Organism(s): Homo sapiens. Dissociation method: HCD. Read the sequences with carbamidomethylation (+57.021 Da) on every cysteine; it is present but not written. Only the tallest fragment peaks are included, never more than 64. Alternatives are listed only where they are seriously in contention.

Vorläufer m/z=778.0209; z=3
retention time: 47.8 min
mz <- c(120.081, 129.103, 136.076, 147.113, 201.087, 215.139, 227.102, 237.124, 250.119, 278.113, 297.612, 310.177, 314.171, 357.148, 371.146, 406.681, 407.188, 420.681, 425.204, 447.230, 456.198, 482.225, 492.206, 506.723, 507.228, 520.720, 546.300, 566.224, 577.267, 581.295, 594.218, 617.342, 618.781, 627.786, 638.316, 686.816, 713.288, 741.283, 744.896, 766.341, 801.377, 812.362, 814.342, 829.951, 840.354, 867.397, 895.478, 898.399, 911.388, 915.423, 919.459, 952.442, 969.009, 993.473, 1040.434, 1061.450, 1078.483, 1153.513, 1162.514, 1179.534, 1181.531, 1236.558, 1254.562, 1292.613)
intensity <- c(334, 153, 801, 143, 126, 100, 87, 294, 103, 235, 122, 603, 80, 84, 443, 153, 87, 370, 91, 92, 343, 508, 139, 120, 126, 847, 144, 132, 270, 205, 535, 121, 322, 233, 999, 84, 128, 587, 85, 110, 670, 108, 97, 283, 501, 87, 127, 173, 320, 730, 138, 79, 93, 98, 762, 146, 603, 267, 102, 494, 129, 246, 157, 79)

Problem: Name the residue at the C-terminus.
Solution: K, lysine.

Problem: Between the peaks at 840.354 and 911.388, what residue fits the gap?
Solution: Observed 71.034, residue mass 71.037, matched to alanine (A).

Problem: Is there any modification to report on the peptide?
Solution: No modification to report.

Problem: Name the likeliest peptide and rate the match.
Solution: PEDDHFVAELTYNYGVGDYK
Assignment confidence: 99%

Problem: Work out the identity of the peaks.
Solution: [(120.081, "Imm-F"), (129.103, "y1-H2O"), (136.076, "Imm-Y"), (147.113, "y1"), (201.087, "int(AE)"), (215.139, "int(LT)"), (227.102, "b2"), (250.119, "int(YN-CO)"), (278.113, "int(YN)"), (297.612, "b5(2+)"), (310.177, "y2"), (314.171, "int(AEL)"), (371.146, "b6(2+)"), (420.681, "b7(2+)"), (425.204, "y3"), (456.198, "b8(2+)"), (482.225, "y4"), (520.720, "b9(2+)"), (566.224, "a5"), (577.267, "b10(2+)"), (581.295, "y5"), (594.218, "b5"), (618.781, "b11-H2O(2+)"), (627.786, "b11(2+)"), (638.316, "y6"), (713.288, "a6"), (741.283, "b6"), (766.341, "b13(2+)"), (801.377, "y7"), (812.362, "a7"), (840.354, "b7"), (898.399, "y8-NH3"), (911.388, "b8"), (915.423, "y8"), (1040.434, "b9"), (1061.450, "y9-NH3"), (1078.483, "y9"), (1153.513, "b10"), (1162.514, "y10-NH3"), (1179.534, "y10"), (1236.558, "b11-H2O"), (1254.562, "b11"), (1292.613, "y11")]